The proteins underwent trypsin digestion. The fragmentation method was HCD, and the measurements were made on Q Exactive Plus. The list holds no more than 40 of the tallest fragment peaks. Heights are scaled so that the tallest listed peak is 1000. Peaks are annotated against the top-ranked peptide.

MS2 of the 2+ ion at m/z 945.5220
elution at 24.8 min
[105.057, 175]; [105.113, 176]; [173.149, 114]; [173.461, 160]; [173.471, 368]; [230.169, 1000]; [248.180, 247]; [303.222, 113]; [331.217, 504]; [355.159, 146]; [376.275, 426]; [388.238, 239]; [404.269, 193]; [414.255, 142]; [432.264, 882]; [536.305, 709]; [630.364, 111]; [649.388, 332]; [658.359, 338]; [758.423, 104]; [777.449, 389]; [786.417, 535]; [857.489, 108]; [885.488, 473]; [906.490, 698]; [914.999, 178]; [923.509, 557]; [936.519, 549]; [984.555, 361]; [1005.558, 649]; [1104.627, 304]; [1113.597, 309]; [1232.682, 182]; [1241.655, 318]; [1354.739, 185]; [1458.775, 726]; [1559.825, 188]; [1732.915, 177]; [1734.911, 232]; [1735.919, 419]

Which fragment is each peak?
y1 376.275; y2 536.305; y3 649.388; y4 777.449; y5 906.490; y6 1005.558; y7 1104.627; y8 1232.682; y10 1458.775; y11 1559.825; b1 331.217; b2 432.264; b4 658.359; b5 786.417; b6 885.488; b7 984.555; b8 1113.597; b9 1241.655; b10 1354.739; b2-H2O 414.255; a1 303.222; a2 404.269; a4 630.364; a5 758.423; a6 857.489; precursor-H2O^2 936.519; internal PEQ 355.159; cleaved tag 230.169

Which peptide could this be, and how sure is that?
1. [+229.1629]-TTPEQVVEQIC[+57.0215]K[+229.1629] (99%)